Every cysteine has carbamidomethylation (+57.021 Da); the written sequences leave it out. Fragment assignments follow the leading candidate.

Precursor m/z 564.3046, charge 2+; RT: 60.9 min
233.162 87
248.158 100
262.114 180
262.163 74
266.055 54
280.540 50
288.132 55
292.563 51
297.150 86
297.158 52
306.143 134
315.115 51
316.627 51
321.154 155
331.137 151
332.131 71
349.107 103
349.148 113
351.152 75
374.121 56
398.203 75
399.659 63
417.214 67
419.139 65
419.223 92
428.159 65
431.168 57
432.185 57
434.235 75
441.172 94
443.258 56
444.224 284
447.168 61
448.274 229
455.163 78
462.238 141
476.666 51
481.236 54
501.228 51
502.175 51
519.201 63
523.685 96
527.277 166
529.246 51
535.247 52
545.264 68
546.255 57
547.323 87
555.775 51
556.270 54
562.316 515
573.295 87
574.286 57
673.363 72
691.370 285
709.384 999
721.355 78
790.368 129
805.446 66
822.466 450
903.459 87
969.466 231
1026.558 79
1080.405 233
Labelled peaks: {"248.16": "y2", "288.13": "b3-18", "306.14": "b3", "331.14": "internal FNS-18", "349.15": "internal FNS", "419.22": "b4", "448.27": "y4", "562.32": "y5", "691.37": "y6-18", "709.38": "y6", "805.45": "y7-17", "822.47": "y7", "1026.56": "y9"}
ID: TGFIFNSITK [secure]
Modifications: none; Elemental formula: C53H82N12O15; Monoisotopic mass: 1126.6023 Da; Precursor error: -6.7 ppm; Intensity explained: 43%; Protein match: Fibulin-1 (LOC116039765, A0A8D0AT71); Residues: 373-382; Precursor neutral mass: 1126.595 Da

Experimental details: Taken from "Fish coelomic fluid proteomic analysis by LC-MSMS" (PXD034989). Protein cleavage by trypsin. Mass spectrometer used: timsTOF Pro.